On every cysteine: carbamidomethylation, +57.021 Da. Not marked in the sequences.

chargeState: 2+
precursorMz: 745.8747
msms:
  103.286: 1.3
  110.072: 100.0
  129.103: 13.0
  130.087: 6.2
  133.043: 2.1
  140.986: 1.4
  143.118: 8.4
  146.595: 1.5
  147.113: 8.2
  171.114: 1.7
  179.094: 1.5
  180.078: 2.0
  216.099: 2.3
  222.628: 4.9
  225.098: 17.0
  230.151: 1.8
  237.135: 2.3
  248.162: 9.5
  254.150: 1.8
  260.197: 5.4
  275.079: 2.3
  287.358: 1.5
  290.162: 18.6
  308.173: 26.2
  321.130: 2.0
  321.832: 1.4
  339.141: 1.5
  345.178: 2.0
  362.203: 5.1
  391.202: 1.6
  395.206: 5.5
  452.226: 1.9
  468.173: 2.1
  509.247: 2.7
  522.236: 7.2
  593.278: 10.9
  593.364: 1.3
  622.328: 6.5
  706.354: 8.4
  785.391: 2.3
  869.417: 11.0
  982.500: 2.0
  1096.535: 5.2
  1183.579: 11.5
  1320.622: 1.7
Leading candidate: AVHSNLYLACNTK [almost certain]
PTMs: only the fixed ones
Calculated mass: 1489.7347 Da
Mass error: +0.1 ppm
Explained intensity: 92%
Bond coverage: 11 of 12
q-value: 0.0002
Species: Sordaria macrospora
Measured neutral mass: 1489.735 Da
Residues whose order the peaks leave open: A1-V2
Peak assignments:
* 110.072 = imm(H)
* 129.103 = y_1-H2O
* 130.087 = y_1-NH3
* 133.043 = imm(C(cam))
* 143.118 = a_2
* 147.113 = y_1
* 171.114 = b_2
* 216.099 = NT internal
* 225.098 = HS internal
* 230.151 = y_2-H2O
* 237.135 = VH internal
* 248.162 = y_2
* 275.079 = CN internal
* 290.162 = b_3-H2O
* 308.173 = b_3
* 321.130 = HSN-H2O internal
* 339.141 = HSN internal
* 345.178 = y_3-NH3
* 362.203 = y_3
* 395.206 = b_4
* 452.226 = HSNL internal
* 509.247 = b_5
* 522.236 = y_4
* 593.278 = y_5
* 622.328 = b_6
* 706.354 = y_6
* 785.391 = b_7
* 869.417 = y_7
* 982.500 = y_8
* 1096.535 = y_9
* 1183.579 = y_10
* 1320.622 = y_11

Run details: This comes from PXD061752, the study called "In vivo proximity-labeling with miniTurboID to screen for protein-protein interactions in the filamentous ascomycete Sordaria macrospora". Species: Sordaria macrospora. The sample: material: mycelium, biotin affinity-enriched proteins; medium: Biomalt maize medium. The digesting enzyme was trypsin. MS instrument: Q Exactive HF. Where isotope peaks gave a fragment's charge, it was converted to its singly charged m/z.